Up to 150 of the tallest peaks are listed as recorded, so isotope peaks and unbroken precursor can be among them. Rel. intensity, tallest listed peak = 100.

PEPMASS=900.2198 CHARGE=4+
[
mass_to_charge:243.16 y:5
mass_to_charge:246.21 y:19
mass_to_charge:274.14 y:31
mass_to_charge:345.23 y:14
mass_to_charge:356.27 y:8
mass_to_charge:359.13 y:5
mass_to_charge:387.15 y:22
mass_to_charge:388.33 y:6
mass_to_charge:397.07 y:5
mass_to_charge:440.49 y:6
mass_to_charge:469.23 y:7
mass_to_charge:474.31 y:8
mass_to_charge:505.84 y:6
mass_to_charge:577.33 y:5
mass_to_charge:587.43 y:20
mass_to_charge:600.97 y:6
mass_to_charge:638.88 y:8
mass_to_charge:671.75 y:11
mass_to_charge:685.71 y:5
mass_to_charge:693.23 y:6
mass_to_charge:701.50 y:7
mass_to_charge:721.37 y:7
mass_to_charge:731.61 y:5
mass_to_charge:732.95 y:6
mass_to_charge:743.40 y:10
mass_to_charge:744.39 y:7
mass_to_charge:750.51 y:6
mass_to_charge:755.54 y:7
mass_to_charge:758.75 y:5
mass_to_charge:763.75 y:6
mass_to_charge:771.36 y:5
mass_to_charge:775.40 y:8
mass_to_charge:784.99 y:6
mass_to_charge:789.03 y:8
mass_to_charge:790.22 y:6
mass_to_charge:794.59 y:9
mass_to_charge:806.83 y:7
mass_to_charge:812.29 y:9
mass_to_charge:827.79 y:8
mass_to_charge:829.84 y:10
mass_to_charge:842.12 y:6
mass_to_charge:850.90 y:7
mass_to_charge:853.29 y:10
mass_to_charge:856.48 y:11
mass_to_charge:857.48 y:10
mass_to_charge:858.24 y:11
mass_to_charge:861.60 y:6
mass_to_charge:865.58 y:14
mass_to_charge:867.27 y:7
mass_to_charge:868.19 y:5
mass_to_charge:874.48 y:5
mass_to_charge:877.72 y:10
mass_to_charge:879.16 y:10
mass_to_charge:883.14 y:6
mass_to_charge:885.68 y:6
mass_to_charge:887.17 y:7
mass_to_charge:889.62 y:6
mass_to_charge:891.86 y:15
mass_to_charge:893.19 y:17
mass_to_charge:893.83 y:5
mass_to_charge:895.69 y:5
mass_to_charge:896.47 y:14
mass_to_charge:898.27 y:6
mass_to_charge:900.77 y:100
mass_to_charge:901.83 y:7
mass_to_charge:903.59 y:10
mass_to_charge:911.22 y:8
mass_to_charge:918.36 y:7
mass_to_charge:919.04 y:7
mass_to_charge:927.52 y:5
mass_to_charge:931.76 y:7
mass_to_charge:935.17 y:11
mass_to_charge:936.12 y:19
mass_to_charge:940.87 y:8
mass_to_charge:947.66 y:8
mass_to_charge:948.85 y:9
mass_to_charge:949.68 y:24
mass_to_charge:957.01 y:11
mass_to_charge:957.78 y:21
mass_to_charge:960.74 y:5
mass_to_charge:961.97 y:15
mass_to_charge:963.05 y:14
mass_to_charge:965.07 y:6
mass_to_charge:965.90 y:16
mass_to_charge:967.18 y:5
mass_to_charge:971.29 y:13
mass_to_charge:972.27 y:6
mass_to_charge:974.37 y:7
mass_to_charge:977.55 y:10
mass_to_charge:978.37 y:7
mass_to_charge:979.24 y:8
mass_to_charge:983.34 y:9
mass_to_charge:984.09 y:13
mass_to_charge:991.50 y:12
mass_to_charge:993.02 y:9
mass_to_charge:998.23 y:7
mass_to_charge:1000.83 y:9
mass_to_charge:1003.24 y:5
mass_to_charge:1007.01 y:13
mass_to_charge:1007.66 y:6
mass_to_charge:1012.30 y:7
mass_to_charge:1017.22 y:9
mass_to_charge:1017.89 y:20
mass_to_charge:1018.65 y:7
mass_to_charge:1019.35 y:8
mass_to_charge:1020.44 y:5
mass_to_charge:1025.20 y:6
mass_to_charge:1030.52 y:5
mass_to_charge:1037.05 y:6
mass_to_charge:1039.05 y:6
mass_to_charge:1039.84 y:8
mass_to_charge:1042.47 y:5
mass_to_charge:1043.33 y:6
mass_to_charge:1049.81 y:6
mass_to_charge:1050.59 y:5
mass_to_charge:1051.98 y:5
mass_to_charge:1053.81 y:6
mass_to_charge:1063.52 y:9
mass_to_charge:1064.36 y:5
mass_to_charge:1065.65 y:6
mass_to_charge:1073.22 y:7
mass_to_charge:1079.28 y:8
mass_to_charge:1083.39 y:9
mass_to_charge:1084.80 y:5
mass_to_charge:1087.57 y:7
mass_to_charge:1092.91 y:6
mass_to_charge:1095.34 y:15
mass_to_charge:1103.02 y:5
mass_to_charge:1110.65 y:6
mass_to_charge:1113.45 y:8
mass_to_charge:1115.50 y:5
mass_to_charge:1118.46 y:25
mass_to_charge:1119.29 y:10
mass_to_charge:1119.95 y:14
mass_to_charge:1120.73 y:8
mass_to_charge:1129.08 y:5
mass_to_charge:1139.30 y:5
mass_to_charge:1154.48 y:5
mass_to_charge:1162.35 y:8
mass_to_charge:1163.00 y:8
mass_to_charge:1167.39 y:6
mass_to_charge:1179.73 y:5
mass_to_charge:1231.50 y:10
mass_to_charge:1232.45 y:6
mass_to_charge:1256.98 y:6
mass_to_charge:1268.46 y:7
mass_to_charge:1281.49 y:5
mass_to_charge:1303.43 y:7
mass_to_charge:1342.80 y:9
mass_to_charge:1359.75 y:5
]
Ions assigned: no ion series assigned
Match: not identified

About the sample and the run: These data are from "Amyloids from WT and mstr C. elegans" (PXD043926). organism=Caenorhabditis elegans. Digestion of the proteins employed trypsin. Spectra were acquired by HCD fragmentation; the instrument was Orbitrap Fusion Lumos. MS2 resolution: low (0.5 m/z tolerance).